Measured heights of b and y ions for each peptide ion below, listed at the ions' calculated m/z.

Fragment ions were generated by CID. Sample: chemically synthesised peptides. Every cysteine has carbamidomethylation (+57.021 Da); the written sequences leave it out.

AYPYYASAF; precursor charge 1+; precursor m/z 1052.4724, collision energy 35
<pre>
324.155 / 1 <y3+>
332.160 / 1 <b3+>
395.193 / 1 <y4+>
495.224 / 29 <b4+>
558.256 / 8 <y5+>
658.287 / 19 <b5+>
721.319 / 1 <y6+>
729.324 / 43 <b6+>
816.356 / 27 <b7+>
818.372 / 91 <y7+>
887.393 / 100 <b8+>
981.435 / 1 <y8+>
</pre>

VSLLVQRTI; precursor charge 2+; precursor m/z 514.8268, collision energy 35
<pre>
187.108 / 6 <b2+>
233.150 / 12 <y2+>
259.158 / 1 <y4++>
300.192 / 16 <b3+>
308.692 / 1 <y5++>
365.235 / 1 <y6++>
389.251 / 33 <y3+>
413.276 / 50 <b4+>
421.777 / 34 <y7++>
449.279 / 52 <b8++>
465.293 / 5 <y8++>
512.344 / 1 <b5+>
517.309 / 6 <y4+>
616.378 / 100 <y5+>
640.403 / 12 <b6+>
729.462 / 40 <y6+>
796.504 / 22 <b7+>
842.546 / 16 <y7+>
897.552 / 10 <b8+>
929.578 / 4 <y8+>
</pre>

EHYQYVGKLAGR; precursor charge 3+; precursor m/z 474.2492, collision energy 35
<pre>
152.092 / 1 <y3++>
175.119 / 1 <y1+>
208.634 / 2 <y4++>
232.140 / 4 <y2+>
267.109 / 5 <b2+>
272.682 / 3 <y5++>
301.193 / 15 <y6++>
303.178 / 16 <y3+>
350.727 / 10 <y7++>
361.151 / 1 <b5++>
410.685 / 1 <b6++>
416.262 / 28 <y4+>
430.172 / 2 <b3+>
432.259 / 36 <y8++>
439.196 / 1 <b7++>
496.288 / 41 <y9++>
503.243 / 1 <b8++>
544.357 / 3 <y5+>
558.231 / 1 <b4+>
559.785 / 1 <b9++>
577.819 / 100 <y10++>
595.304 / 1 <b10++>
601.378 / 20 <y6+>
623.814 / 1 <b11++>
646.349 / 1 <y11++>
700.446 / 2 <y7+>
721.294 / 2 <b5+>
820.362 / 1 <b6+>
863.510 / 3 <y8+>
877.384 / 1 <b7+>
991.568 / 1 <y9+>
1005.479 / 1 <b8+>
1118.563 / 1 <b9+>
</pre>

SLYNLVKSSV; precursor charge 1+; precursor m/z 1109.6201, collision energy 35
<pre>
364.187 / 2 <b3+>
420.245 / 24 <y4+>
478.230 / 4 <b4+>
519.314 / 18 <y5+>
591.314 / 28 <b5+>
632.398 / 9 <y6+>
690.382 / 41 <b6+>
746.441 / 12 <y7+>
818.477 / 6 <b7+>
905.509 / 100 <b8+>
909.504 / 12 <y8+>
992.541 / 63 <b9+>
1022.588 / 1 <y9+>
</pre>

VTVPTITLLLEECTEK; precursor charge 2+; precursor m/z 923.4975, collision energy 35
<pre>
276.155 / 1 <y2+>
300.192 / 1 <b3+>
377.203 / 4 <y3+>
397.245 / 1 <b4+>
498.292 / 2 <b5+>
511.247 / 1 <y8++>
537.234 / 12 <y4+>
611.376 / 5 <b6+>
618.313 / 1 <y10++>
666.276 / 17 <y5+>
712.424 / 4 <b7+>
725.379 / 2 <y12++>
773.905 / 100 <y13++>
795.319 / 40 <y6+>
823.440 / 32 <y14++>
825.508 / 3 <b8+>
908.403 / 32 <y7+>
938.592 / 2 <b9+>
1021.487 / 30 <y8+>
1051.676 / 4 <b10+>
1134.571 / 15 <y9+>
1180.719 / 3 <b11+>
1235.619 / 42 <y10+>
1309.761 / 3 <b12+>
1348.703 / 5 <y11+>
1449.750 / 2 <y12+>
1469.792 / 2 <b13+>
1546.803 / 49 <y13+>
1645.872 / 3 <y14+>
1699.882 / 3 <b15+>
1746.919 / 1 <y15+>
</pre>

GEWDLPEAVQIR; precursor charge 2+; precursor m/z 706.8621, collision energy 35
<pre>
288.203 / 2 <y2+>
358.208 / 1 <y6++>
373.151 / 3 <b3+>
406.735 / 1 <y7++>
416.262 / 12 <y3+>
463.277 / 1 <y8++>
488.178 / 5 <b4+>
515.330 / 6 <y4+>
520.790 / 1 <y9++>
586.367 / 3 <y5+>
601.262 / 53 <b5+>
613.830 / 13 <y10++>
678.351 / 1 <y11++>
698.314 / 1 <b6+>
715.410 / 2 <y6+>
812.462 / 100 <y7+>
827.357 / 1 <b7+>
898.394 / 3 <b8+>
925.547 / 6 <y8+>
997.463 / 7 <b9+>
1040.573 / 5 <y9+>
1125.521 / 1 <b10+>
1226.653 / 1 <y10+>
1238.605 / 2 <b11+>
</pre>

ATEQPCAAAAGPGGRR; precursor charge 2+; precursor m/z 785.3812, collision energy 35
<pre>
302.135 / 2 <b3+>
331.220 / 1 <y2+>
371.209 / 2 <y8++>
388.242 / 1 <y3+>
406.728 / 1 <y9++>
430.193 / 3 <b4+>
442.246 / 4 <y10++>
445.263 / 1 <y4+>
522.262 / 7 <y11++>
527.246 / 3 <b5+>
542.316 / 8 <y5+>
570.788 / 46 <y12++>
599.337 / 10 <y6+>
634.817 / 100 <y13++>
670.374 / 8 <y7+>
687.277 / 2 <b6+>
698.325 / 1 <b15++>
699.339 / 17 <y14++>
741.411 / 12 <y8+>
749.863 / 8 <y15++>
758.314 / 5 <b7+>
812.449 / 7 <y9+>
829.351 / 5 <b8+>
883.486 / 6 <y10+>
900.388 / 5 <b9+>
971.425 / 4 <b10+>
1028.447 / 3 <b11+>
1043.516 / 2 <y11+>
1125.499 / 3 <b12+>
1140.569 / 15 <y12+>
1182.521 / 1 <b13+>
1239.542 / 1 <b14+>
1268.628 / 1 <y13+>
1395.643 / 21 <b15+>
1397.670 / 1 <y14+>
</pre>

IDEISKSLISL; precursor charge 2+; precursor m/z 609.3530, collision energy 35
<pre>
219.134 / 39 <y2+>
229.118 / 9 <b2+>
332.218 / 7 <y3+>
358.161 / 19 <b3+>
374.234 / 1 <y7++>
387.206 / 1 <b7++>
430.776 / 1 <y8++>
445.302 / 3 <y4+>
471.245 / 19 <b4+>
495.298 / 3 <y9++>
500.290 / 6 <b9++>
532.334 / 5 <y5+>
543.806 / 21 <b10++>
552.811 / 2 <y10++>
558.277 / 6 <b5+>
660.429 / 10 <y6+>
686.372 / 6 <b6+>
747.461 / 45 <y7+>
773.404 / 4 <b7+>
860.545 / 15 <y8+>
886.488 / 20 <b8+>
989.588 / 14 <y9+>
999.572 / 100 <b9+>
1086.604 / 6 <b10+>
1104.615 / 3 <y10+>
</pre>

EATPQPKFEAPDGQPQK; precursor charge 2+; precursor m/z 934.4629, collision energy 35
<pre>
275.171 / 1 <y2+>
302.135 / 1 <b3+>
372.224 / 39 <y3+>
399.187 / 1 <b4+>
450.235 / 1 <b8++>
485.235 / 1 <y9++>
500.283 / 1 <y4+>
527.246 / 5 <b5+>
550.275 / 1 <b10++>
557.304 / 65 <y5+>
598.801 / 4 <b11++>
624.299 / 2 <b6+>
671.344 / 36 <y12++>
672.331 / 5 <y6+>
684.825 / 2 <b13++>
735.373 / 4 <y13++>
752.394 / 4 <b7+>
769.384 / 32 <y7+>
783.899 / 100 <y14++>
797.381 / 2 <b15++>
834.423 / 27 <y15++>
840.421 / 33 <y8+>
861.410 / 8 <b16++>
899.462 / 13 <b8+>
969.464 / 13 <y9+>
1028.505 / 14 <b9+>
1099.542 / 18 <b10+>
1116.532 / 25 <y10+>
1196.595 / 9 <b11+>
1244.627 / 3 <y11+>
1311.622 / 58 <b12+>
1341.680 / 66 <y12+>
1368.643 / 3 <b13+>
1469.738 / 1 <y13+>
1496.702 / 34 <b14+>
1566.791 / 4 <y14+>
1593.754 / 1 <b15+>
1667.839 / 1 <y15+>
1721.813 / 2 <b16+>
</pre>

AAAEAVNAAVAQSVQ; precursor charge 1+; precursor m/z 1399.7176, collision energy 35
<pre>
414.198 / 1 <b5+>
461.235 / 1 <y4+>
513.267 / 3 <b6+>
532.273 / 2 <y5+>
627.310 / 6 <b7+>
631.341 / 3 <y6+>
698.347 / 18 <b8+>
702.378 / 6 <y7+>
769.384 / 44 <b9+>
773.415 / 5 <y8+>
868.452 / 100 <b10+>
887.458 / 14 <y9+>
939.489 / 68 <b11+>
986.527 / 3 <y10+>
1057.564 / 3 <y11+>
1067.548 / 76 <b12+>
1154.580 / 58 <b13+>
1186.606 / 2 <y12+>
1253.648 / 55 <b14+>
1257.643 / 6 <y13+>
1328.680 / 1 <y14+>
</pre>

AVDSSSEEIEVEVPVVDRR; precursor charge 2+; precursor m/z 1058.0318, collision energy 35
<pre>
331.220 / 8 <y2+>
373.172 / 1 <b4+>
446.247 / 1 <y3+>
460.204 / 1 <b5+>
534.812 / 3 <y9++>
545.315 / 1 <y4+>
547.236 / 1 <b6+>
599.333 / 1 <y10++>
644.384 / 1 <y5+>
655.875 / 4 <y11++>
676.278 / 1 <b7+>
720.396 / 6 <y12++>
741.437 / 5 <y6+>
784.918 / 1 <y13++>
805.321 / 4 <b8+>
840.505 / 8 <y7+>
871.950 / 3 <y15++>
915.466 / 100 <y16++>
918.405 / 3 <b9+>
969.548 / 2 <y8+>
970.976 / 1 <b18++>
972.979 / 4 <y17++>
1022.513 / 1 <y18++>
1047.448 / 2 <b10+>
1068.616 / 2 <y9+>
1146.516 / 4 <b11+>
1197.659 / 2 <y10+>
1275.559 / 6 <b12+>
1310.743 / 2 <y11+>
1374.627 / 4 <b13+>
1439.785 / 1 <y12+>
1570.748 / 1 <b15+>
1655.860 / 1 <y14+>
1669.817 / 1 <b16+>
1742.892 / 1 <y15+>
1784.844 / 1 <b17+>
1940.945 / 2 <b18+>
</pre>

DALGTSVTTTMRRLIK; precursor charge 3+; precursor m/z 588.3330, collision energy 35
<pre>
187.071 / 5 <b2+>
187.144 / 5 <y3++>
260.197 / 1 <y2+>
265.195 / 1 <y4++>
300.155 / 4 <b3+>
343.245 / 1 <y5++>
357.177 / 2 <b4+>
373.281 / 1 <y3+>
458.225 / 7 <b5+>
459.289 / 2 <y7++>
509.813 / 3 <y8++>
529.382 / 2 <y4+>
545.257 / 4 <b6+>
560.337 / 14 <y9++>
609.871 / 4 <y10++>
617.808 / 2 <b12++>
644.325 / 2 <b7+>
653.387 / 14 <y11++>
685.483 / 2 <y5+>
695.859 / 2 <b13++>
703.911 / 18 <y12++>
732.422 / 100 <y13++>
745.373 / 1 <b8+>
752.401 / 2 <b14++>
788.964 / 50 <y14++>
808.943 / 3 <b15++>
816.524 / 2 <y6+>
824.482 / 1 <y15++>
846.420 / 1 <b9+>
917.571 / 1 <y7+>
947.468 / 3 <b10+>
1018.619 / 1 <y8+>
1078.509 / 1 <b11+>
1119.667 / 1 <y9+>
1218.735 / 1 <y10+>
1234.610 / 1 <b12+>
1406.815 / 1 <y12+>
</pre>